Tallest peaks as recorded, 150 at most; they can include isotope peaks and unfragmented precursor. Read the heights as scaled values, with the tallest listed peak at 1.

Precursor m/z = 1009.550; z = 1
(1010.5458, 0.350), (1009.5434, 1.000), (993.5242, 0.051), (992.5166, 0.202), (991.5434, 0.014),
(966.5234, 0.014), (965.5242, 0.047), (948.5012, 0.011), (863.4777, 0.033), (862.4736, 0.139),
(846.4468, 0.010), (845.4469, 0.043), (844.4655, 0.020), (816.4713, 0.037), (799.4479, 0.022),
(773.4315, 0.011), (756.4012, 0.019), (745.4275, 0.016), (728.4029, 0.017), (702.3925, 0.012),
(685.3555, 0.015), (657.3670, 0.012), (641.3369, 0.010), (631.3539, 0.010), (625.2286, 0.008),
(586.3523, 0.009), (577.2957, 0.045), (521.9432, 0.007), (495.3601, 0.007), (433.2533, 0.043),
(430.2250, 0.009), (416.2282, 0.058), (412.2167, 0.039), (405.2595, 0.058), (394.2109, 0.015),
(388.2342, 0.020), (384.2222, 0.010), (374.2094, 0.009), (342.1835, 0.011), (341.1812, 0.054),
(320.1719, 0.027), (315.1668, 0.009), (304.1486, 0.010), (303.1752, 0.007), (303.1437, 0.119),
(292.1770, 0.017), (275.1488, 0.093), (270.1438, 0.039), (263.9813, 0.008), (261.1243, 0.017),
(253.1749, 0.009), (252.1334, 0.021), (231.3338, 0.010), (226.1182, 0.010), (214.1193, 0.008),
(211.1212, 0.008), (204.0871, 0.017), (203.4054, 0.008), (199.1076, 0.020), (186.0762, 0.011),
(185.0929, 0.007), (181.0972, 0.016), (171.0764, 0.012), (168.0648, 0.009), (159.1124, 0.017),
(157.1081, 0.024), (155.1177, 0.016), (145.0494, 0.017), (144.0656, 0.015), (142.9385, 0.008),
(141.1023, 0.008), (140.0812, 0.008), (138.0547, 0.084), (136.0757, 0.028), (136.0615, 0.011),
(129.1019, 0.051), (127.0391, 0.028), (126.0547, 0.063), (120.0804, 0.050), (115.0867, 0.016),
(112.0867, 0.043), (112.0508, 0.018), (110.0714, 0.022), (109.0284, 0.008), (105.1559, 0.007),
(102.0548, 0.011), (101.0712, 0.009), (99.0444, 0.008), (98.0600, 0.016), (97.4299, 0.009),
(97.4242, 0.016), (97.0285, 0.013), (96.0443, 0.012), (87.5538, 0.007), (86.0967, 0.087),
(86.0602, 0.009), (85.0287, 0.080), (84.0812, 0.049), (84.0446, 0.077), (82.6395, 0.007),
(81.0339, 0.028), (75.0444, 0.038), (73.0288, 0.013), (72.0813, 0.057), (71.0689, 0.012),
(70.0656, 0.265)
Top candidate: RYIPTAAAF [high]
Mods: none | Formula: C48H72N12O12 | Matched intensity: 59% | Bonds covered: 6 of 8 | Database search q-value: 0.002 | Order not shown by the fragments: R1-Y2, P4-T5
Peak annotations:
577.2957 → y6
320.1719 → b2
433.2533 → b3
631.3539 → b5
702.3925 → b6
773.4315 → b7
844.4655 → b8
756.4012 → b7-NH3
292.1770 → a2
405.2595 → a3
816.4713 → a8
991.5434 → precursor-H2O
992.5166 → precursor-NH3
1009.5434 → precursor
214.1193 → int(AAA)
252.1334 → int(PTA-H2O)
270.1438 → int(PTA)
315.1668 → int(TAAA)
341.1812 → int(PTAA)
374.2094 → int(YIP)
412.2167 → int(PTAAA)
70.0656 → imm P
86.0967 → imm L/I
112.0867 → imm R-NH3
120.0804 → imm F
136.0757 → imm Y
71.0689 → imm P M+1
342.1835 → int(PTAA) M+1
993.5242 → precursor-NH3 M+1
1010.5458 → precursor M+1

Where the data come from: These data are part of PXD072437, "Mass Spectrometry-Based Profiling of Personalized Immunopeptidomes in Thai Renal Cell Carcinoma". Derived from Homo sapiens. Which protease was used? None; the peptides were measured undigested. Instrument: Q Exactive HF.